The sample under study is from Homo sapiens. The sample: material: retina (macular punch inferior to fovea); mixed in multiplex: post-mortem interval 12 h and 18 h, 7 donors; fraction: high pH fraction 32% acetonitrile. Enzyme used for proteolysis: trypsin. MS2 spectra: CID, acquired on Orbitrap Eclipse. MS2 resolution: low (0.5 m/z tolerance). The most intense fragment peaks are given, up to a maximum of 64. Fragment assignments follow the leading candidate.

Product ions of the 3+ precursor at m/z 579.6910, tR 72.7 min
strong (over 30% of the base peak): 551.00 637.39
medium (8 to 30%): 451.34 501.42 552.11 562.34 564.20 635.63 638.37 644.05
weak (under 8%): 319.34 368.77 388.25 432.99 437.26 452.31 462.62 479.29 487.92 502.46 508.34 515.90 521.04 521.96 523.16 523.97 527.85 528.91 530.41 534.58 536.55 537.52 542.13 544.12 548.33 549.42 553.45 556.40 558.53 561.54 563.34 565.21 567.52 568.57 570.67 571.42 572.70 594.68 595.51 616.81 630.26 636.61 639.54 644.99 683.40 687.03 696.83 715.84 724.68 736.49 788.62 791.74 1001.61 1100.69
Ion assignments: 451.34 -> y1 +K[+304.2071]; 637.39 -> y2 +W; 736.49 -> y3 +V; 1001.61 -> b6; 501.42 -> b6(2+); 1100.69 -> b7 +V; 551.00 -> b7(2+); 644.05 -> b8(2+) +W; 452.31 -> y1 iso1; 638.37 -> y2 iso1
Likeliest peptide: [+304.2071]-ILVDQQVWK[+304.2071], 95%
Mods: a TMTpro tag on the N-terminus and a TMTpro tag on K9 | Calculated monoisotopic mass: 1736.0482 Da | Precursor mass error: +1.7 ppm | Backbone bonds with an ion: 3 of 8 | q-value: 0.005 | Protein: FAST kinase domain-containing protein 2, mitochondrial (FASTKD2, Q9NYY8) | Residues: 295-303 | Taxon: Homo sapiens | Observed mass: 1736.051 Da | Stretches of unproven order: I1-Q6